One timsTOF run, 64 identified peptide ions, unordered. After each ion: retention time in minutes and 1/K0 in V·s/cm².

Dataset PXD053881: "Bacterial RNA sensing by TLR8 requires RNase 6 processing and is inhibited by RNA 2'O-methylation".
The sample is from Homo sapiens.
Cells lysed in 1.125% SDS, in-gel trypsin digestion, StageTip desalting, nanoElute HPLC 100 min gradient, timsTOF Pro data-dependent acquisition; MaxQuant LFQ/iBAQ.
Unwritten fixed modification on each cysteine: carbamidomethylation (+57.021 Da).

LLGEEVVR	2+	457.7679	32.8	0.809
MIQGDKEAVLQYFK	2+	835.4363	60.8	1.091
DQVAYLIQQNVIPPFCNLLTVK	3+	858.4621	93.4	0.965
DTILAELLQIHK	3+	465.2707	85.6	0.761
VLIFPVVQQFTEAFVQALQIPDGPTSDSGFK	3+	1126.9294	95.4	1.089
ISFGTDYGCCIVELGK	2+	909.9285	75.1	1.089
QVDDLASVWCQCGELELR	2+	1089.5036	81.7	1.196
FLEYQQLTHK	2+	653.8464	35.8	0.954
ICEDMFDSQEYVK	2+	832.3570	58.6	1.069
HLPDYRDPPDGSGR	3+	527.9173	15.9	0.803
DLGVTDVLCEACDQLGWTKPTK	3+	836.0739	85.6	1.019
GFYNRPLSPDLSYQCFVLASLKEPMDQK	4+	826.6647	83.0	0.990
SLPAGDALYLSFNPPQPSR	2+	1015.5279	78.2	1.146
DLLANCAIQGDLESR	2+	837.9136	65.1	1.060
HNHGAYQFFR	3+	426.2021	17.8	0.751
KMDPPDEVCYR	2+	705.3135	23.0	0.951
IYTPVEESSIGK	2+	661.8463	37.9	0.943
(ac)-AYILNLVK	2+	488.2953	77.0	0.847
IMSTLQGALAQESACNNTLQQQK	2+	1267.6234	62.1	1.301
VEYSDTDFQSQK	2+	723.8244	24.4	0.988
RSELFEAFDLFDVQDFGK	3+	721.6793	90.7	0.880
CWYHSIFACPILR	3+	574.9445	74.6	0.837
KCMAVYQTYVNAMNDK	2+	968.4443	48.9	1.136
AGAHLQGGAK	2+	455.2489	0.2	0.773
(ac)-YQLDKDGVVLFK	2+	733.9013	72.6	1.020
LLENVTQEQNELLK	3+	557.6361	38.9	0.798
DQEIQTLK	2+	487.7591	17.0	0.824
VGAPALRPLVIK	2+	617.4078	47.0	0.933
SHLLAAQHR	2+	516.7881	2.8	0.857
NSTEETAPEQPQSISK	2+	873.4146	16.8	1.044
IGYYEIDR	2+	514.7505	35.2	0.852
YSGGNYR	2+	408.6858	6.0	0.749
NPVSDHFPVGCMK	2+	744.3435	40.9	0.993
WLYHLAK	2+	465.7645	31.5	0.834
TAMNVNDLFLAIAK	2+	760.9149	86.6	1.029
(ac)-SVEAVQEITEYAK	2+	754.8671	40.1	1.003
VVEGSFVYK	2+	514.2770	30.3	0.843
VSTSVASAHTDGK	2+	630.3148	6.9	0.939
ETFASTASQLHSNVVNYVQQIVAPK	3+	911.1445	85.3	0.999
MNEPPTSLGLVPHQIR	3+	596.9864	54.0	0.899
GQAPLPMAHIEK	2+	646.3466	29.1	1.008
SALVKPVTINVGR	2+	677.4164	39.7	0.996
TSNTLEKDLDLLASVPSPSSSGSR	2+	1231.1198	78.2	1.312
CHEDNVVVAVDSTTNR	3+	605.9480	26.9	0.883
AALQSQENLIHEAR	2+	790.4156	28.5	1.065
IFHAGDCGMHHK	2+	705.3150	6.5	0.997
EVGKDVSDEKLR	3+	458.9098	8.7	0.766
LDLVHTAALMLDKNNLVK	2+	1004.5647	82.9	1.316
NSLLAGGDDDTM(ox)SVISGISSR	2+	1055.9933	68.3	1.174
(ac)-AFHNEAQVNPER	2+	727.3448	19.8	0.973
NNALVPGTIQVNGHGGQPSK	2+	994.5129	34.2	1.235
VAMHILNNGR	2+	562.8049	19.0	0.898
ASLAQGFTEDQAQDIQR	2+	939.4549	47.9	1.098
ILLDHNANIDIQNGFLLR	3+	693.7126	87.0	0.893
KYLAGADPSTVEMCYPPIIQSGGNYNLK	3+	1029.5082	73.7	1.031
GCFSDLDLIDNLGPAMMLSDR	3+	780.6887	92.0	0.908
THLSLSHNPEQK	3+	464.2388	7.9	0.756
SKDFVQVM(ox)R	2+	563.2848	12.6	0.880
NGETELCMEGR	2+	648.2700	21.2	0.901
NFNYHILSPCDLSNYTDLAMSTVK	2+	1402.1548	86.1	1.401
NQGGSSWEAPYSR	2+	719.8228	28.7	0.938
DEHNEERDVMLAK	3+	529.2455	14.9	0.812
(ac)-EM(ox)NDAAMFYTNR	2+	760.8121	50.9	0.988
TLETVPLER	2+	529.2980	35.2	0.865